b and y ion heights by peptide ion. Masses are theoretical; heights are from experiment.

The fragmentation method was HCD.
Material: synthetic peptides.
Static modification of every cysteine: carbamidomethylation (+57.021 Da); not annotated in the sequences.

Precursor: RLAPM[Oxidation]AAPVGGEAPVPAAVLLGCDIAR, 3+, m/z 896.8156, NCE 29
175.12	13	y1+
359.24	8	y3+
412.73	6	b8++
459.25	4	y8++
519.28	9	b11++
583.80	27	b12++
585.32	6	b5+
619.32	28	b13++
628.34	48	y12++
634.30	10	y5+
667.85	24	b14++
691.32	77	y6+
717.38	18	b15++
726.41	6	y14++
727.39	31	b7+
801.43	12	b17++
804.40	47	y7+
836.95	15	b18++
886.48	14	b19++
917.49	42	y8+
923.51	18	b9+
980.53	7	b10+
1016.56	21	y9+
1037.56	11	b11+
1087.59	23	y10+
1166.60	22	b12+
1237.64	47	b13+
1255.68	100	y12+
1433.76	46	b15+
1451.80	20	y14+

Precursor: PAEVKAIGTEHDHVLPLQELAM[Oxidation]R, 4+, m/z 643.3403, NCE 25
169.10	11	b2+
175.12	6	y1+
253.64	6	y4++
298.14	3	b3+
322.15	4	y2+
382.19	13	y6++
393.19	27	y3+
397.21	6	b4+
462.57	9	b13+++
487.26	67	y8++
495.59	15	b14+++
506.28	27	y4+
533.28	43	b15+++
543.80	4	y9++
565.63	21	b16+++
602.31	4	y15+++
603.33	19	b17+++
621.31	5	y16+++
624.81	6	b12++
635.32	66	y5+
646.01	34	b18+++
689.03	28	b19+++
693.34	24	b13++
719.38	5	y12++
742.88	32	b14++
763.38	33	y6+
799.41	100	b22+++
799.42	100	b15++
801.42	9	y21+++
876.46	8	y7+
904.49	28	b17++
931.46	5	y16++
973.51	12	y8+
1033.04	6	b19++

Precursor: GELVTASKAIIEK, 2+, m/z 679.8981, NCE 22
147.11	19	y1+
187.07	10	b2+
276.16	24	y2+
300.16	68	b3+
389.24	25	y3+
399.22	33	b4+
480.79	22	y9++
500.27	12	b5+
502.32	9	y4+
530.32	44	y10++
571.31	15	b6+
573.36	14	y5+
586.87	78	y11++
606.85	2	b12++
651.39	7	y12++
658.34	6	b7+
701.46	11	y6+
786.44	5	b8+
788.49	28	y7+
857.47	7	b9+
859.52	34	y8+
960.57	100	y9+
970.56	19	b10+
1059.64	17	y10+
1083.64	22	b11+
1172.72	2	y11+
1212.68	15	b12+

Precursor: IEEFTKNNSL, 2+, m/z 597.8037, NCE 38
132.10	14	y1+
219.13	13	y2+
243.13	100	b2+
333.18	1	y3+
372.18	18	b3+
447.22	5	y4+
519.24	2	b4+
541.26	3	y9++
575.31	32	y5+
620.29	11	b5+
676.36	24	y6+
748.39	1	b6+
823.43	12	y7+
862.43	2	b7+
952.47	8	y8+
976.47	2	b8+
1063.51	3	b9+
1081.52	4	y9+

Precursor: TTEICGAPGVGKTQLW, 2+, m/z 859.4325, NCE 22
203.10	4	b2+
205.10	5	y1+
318.18	22	y2+
332.15	11	b3+
445.23	11	b4+
446.24	5	y3+
547.29	3	y4+
605.26	9	b5+
636.82	1	b13++
637.32	2	y12++
662.28	4	b6+
675.38	2	y5+
693.86	6	y13++
700.85	14	b14++
732.40	27	y6+
733.32	52	b7+
757.39	46	b15++
758.38	21	y14++
830.37	2	b8+
831.47	2	y7+
887.39	1	b9+
888.49	2	y8+
985.55	100	y9+
1043.48	2	b11+
1056.58	5	y10+
1113.61	14	y11+
1171.58	2	b12+
1272.63	4	b13+
1273.64	15	y12+
1386.72	2	y13+
1400.68	10	b14+
1513.77	1	b15+
1515.76	1	y14+

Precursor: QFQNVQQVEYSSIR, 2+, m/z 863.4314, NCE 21
175.12	12	y1+
276.13	16	b2+
288.20	5	y2+
375.24	18	y3+
404.19	17	b3+
462.27	35	y4+
518.24	9	b4+
604.82	1	y10++
617.30	29	b5+
625.33	37	y5+
661.84	3	y11++
725.87	28	y12++
745.36	9	b6+
754.37	64	y6+
799.40	8	y13++
853.44	44	y7+
873.42	8	b7+
972.49	12	b8+
981.50	44	y8+
1101.53	7	b9+
1109.56	100	y9+
1208.63	18	y10+
1264.60	6	b10+
1322.67	25	y11+
1351.63	3	b11+
1450.73	16	y12+
1551.74	1	b13+

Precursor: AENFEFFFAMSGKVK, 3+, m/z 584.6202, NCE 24
147.11	5	y1+
201.09	32	b2+
315.13	6	b3+
325.19	1	y6++
360.71	2	y7++
431.30	2	y4+
434.24	4	y8++
462.20	3	b4+
507.78	2	y9++
518.33	5	y5+
581.31	11	y10++
645.83	17	y11++
649.37	6	y6+
719.37	26	y12++
720.41	8	y7+
738.31	1	b6+
776.39	100	y13++
840.91	12	y14++
867.48	14	y8+
885.38	2	b7+
1014.54	3	y9+
1032.45	1	b8+
1103.48	1	b9+
1161.61	2	y10+
1290.66	1	y11+

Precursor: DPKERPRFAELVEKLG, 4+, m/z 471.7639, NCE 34
159.11	2	y3++
189.12	61	y2+
213.09	2	b2+
273.17	21	y5++
313.67	2	b5++
317.22	33	y3+
329.71	3	y6++
394.23	3	y7++
409.55	18	b10+++
420.24	30	y11+++
446.26	100	y4+
472.28	25	y12+++
515.29	17	y13+++
545.33	42	y5+
549.30	5	b9++
557.99	59	y14+++
590.34	50	y15+++
613.82	85	b10++
629.86	2	y11++
658.41	6	y6+
670.36	54	b11++
719.89	25	b12++
784.41	23	b13++